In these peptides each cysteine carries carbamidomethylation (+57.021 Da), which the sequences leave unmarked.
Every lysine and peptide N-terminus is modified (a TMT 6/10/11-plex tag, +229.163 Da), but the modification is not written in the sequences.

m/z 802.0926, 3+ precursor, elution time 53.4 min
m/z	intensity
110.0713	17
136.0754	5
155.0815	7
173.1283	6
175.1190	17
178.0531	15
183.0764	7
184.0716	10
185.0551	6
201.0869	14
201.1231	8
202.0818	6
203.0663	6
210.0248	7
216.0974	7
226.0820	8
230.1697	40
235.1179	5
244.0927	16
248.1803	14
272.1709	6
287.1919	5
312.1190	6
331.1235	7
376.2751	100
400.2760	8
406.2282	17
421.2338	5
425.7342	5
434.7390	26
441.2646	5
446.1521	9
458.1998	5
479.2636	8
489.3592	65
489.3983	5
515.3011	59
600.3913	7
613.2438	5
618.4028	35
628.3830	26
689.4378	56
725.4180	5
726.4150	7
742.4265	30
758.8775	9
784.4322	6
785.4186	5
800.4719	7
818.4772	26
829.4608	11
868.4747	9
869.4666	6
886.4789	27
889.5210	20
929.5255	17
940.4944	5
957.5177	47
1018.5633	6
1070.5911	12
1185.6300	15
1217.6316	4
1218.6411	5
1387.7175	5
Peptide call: GLDINSGALDSNEAEAEIK, very strong, 99%
Formula: C96[13C]8H172N24[15N]2O38
Calculated mass: 2403.2535 Da
Precursor mass error: +1.0 ppm
Intensity explained: 76%
Bond coverage: 17 of 18
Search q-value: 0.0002
Observed mass: 2403.256 Da
What each peak is: 376.2751: y1+ | 489.3592: y2+ | 618.4028: y3+ | 689.4378: y4+ | 818.4772: y5+ | 889.5210: y6+ | 1018.5633: y7+ | 287.1919: b1+ | 400.2760: b2+ | 515.3011: b3+ | 628.3830: b4+ | 742.4265: b5+ | 829.4608: b6+ | 886.4789: b7+ | 957.5177: b8+ | 1070.5911: b9+ | 1185.6300: b10+ | 600.3913: y3-H2O+ | 800.4719: y5-H2O+ | 868.4747: b7-H2O+ | 869.4666: b7-NH3+ | 940.4944: b8-NH3+ | 929.5255: a8+ | 183.0764: internal-EA-H2O | 184.0716: internal-NS-H2O | 185.0551: internal-DS-H2O | 201.0869: internal-EA | 202.0818: internal-NS | 203.0663: internal-DS | 216.0974: internal-SGA | 226.0820: internal-NE-H2O | 244.0927: internal-NE | 331.1235: internal-SNE | 446.1521: internal-DSNE | 230.1697: cleaved tag

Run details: Protease: trypsin.